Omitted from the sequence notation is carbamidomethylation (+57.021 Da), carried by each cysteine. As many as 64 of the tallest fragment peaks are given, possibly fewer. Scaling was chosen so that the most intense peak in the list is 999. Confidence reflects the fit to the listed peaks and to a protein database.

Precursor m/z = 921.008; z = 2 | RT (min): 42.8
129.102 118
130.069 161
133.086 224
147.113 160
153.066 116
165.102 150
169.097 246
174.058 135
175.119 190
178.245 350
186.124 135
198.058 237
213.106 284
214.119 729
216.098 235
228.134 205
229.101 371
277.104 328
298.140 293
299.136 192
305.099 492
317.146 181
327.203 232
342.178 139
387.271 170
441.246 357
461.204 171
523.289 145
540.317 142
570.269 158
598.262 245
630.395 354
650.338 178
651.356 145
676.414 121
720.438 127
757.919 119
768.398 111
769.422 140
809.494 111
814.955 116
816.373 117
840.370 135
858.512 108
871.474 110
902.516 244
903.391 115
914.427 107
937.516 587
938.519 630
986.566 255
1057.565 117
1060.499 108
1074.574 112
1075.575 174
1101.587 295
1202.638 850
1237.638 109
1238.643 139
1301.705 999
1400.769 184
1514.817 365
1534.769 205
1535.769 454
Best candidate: VNINVVTDQIDKDLVR (very strong)
Mods: none
Monoisotopic mass: 1840.0054 Da
Matched intensity: 39%
Bond coverage: 12 of 15
Neutral mass: 1840.001 Da
Residues whose order the peaks leave open: I10-D11, K12-D13, L14-V15
Peak assignments: y11 (1301.705) | y10 (1202.638) | b2 (214.119) | y13 (1514.817) | b4 (441.246) | y5 (630.395) | y9 (1101.587) | y8 (986.566) | b3 (327.203) | y1 (175.119) | y12 (1400.769) | y3 (387.271) | b5-NH3 (523.289) | y11++ (651.356) | b5 (540.317) | internal-NIN (342.178) | a2 (186.124) | y13++ (757.919) | y15++ (871.474) | y7 (858.512)

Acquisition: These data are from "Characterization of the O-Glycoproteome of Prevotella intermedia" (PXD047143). The analysed material came from Prevotella intermedia ATCC 25611 = DSM 20706. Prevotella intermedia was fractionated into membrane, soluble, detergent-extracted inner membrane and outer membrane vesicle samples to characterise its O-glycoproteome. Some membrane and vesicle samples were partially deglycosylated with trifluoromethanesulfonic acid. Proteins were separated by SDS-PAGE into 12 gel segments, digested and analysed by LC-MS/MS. Recorded for this sample: strain: ATCC 25611. Digested with trypsin. Instrument | Orbitrap Fusion Lumos.